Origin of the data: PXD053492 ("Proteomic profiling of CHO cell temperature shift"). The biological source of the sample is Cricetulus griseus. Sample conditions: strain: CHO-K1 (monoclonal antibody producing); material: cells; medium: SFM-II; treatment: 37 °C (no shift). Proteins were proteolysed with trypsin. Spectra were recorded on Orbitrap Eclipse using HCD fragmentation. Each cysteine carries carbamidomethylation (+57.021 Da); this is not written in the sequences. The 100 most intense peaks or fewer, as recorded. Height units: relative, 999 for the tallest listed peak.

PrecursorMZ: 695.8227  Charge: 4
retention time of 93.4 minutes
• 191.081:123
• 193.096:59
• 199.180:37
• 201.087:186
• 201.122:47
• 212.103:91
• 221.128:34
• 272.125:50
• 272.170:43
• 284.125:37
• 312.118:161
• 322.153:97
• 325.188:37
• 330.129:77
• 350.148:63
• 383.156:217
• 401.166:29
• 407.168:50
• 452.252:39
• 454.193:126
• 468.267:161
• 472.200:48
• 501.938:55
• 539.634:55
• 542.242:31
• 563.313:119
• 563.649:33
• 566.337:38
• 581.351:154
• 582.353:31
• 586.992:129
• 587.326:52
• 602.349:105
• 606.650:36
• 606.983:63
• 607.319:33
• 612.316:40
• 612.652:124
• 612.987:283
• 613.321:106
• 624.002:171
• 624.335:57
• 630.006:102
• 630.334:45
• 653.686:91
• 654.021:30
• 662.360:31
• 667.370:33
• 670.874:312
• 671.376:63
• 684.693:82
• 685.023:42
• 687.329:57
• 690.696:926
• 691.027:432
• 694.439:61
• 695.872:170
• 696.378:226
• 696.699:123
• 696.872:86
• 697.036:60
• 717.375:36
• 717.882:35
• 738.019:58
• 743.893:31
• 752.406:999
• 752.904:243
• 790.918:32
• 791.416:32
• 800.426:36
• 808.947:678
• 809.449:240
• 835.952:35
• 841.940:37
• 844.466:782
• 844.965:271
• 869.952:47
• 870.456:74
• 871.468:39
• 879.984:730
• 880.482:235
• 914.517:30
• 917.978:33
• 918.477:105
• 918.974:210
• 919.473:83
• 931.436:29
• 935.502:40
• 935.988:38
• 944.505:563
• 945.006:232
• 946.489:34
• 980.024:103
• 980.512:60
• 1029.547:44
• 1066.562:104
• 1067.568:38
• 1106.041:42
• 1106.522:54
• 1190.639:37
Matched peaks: 468.27 -> y4; 581.35 -> y5 +L; 914.52 -> y8 +GYI; 1029.55 -> y9 +D; 1106.04 -> y19^2+; 350.15 -> b2 +YW; 407.17 -> b3 +G; 322.15 -> a2; 582.35 -> y5 iso1
Leading candidate: YWGYPSEEHMIQTEDGYILGVHR
Estimated probability: 0.90
Modified residues: none
Molecular formula: C126H178N32O38S
Calculated mass: 2779.2701 Da
Precursor error: -3.0 ppm
Bond coverage: 7 of 22